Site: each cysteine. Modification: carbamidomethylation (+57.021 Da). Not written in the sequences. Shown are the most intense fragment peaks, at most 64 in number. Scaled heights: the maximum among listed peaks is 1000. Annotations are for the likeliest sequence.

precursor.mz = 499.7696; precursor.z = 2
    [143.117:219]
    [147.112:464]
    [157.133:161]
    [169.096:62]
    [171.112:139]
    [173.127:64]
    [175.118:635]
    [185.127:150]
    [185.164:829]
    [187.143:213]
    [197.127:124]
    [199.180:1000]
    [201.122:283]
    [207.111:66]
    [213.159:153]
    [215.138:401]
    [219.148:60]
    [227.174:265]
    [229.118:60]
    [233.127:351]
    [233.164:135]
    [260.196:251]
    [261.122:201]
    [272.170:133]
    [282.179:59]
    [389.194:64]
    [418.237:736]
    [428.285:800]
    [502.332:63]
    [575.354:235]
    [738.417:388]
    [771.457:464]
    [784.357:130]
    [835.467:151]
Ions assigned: 147.112 [y1]; 260.196 [y2]; 428.285 [y4]; 575.354 [y5]; 738.417 [y6]; 835.467 [y7]; 418.237 [y7++]; 261.122 [b2]; 233.127 [a2]; 282.179 [int(PAL)]
Top candidate: YPYFPALK
Certainty: 99%
Molecular formula: C52H71N9O11
Mass error: -2.7 ppm
Share of listed intensity explained: 38%
Bonds covered: 6 of 7
Order taken from the database: P5-A6

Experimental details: enzyme=trypsin. What were the spectra measured on? Q Exactive HF.